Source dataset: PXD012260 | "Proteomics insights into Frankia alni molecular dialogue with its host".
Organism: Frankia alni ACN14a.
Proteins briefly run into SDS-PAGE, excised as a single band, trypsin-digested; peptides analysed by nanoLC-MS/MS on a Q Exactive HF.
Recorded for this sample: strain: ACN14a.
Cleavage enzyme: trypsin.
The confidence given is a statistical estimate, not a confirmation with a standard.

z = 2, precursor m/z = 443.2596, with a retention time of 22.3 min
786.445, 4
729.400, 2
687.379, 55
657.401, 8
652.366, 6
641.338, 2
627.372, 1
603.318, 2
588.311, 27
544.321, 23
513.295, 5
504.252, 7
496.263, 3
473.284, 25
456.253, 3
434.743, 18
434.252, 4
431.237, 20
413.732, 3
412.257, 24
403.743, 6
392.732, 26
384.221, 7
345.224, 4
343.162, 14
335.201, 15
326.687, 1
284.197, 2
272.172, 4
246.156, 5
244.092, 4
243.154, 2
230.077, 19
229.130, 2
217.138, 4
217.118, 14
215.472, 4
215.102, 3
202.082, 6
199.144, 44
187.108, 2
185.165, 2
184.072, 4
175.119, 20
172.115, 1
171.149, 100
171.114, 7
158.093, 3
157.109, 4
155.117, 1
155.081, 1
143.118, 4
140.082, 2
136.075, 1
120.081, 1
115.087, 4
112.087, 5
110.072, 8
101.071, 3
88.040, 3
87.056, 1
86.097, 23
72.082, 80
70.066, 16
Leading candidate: VVVDQVAR
Confidence: very strong
Chemical formula: C38H68N12O12 | Monoisotopic mass: 884.5080 Da | Share of listed intensity explained: 61% | Backbone bonds with an ion: 7 of 7 | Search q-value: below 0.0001 | From protein: Deoxyguanosinetriphosphate triphosphohydrolase (FRAAL2024, Q0RP60) | Protein positions: 319-326 | Measured neutral mass: 884.505 Da
Peaks accounted for: y1 at 175.119, y2 at 246.156, y3 at 345.224, y4 at 473.284, y5 at 588.311, y6 at 687.379, y7 at 786.445, b2 at 199.144, y1-H2O at 157.109, y1-NH3 at 158.093, y2-NH3 at 229.130, y4-NH3 at 456.253, a2 at 171.149, prec-H2O++ at 434.252, prec-NH3++ at 434.743, int VA-CO at 143.118, int VA at 171.114, int VD-CO at 187.108, int VD at 215.102, int DQ at 244.092, int VDQ at 343.162, imm V at 72.082, imm D at 88.040, imm Q at 101.071, imm R-NH3 at 112.087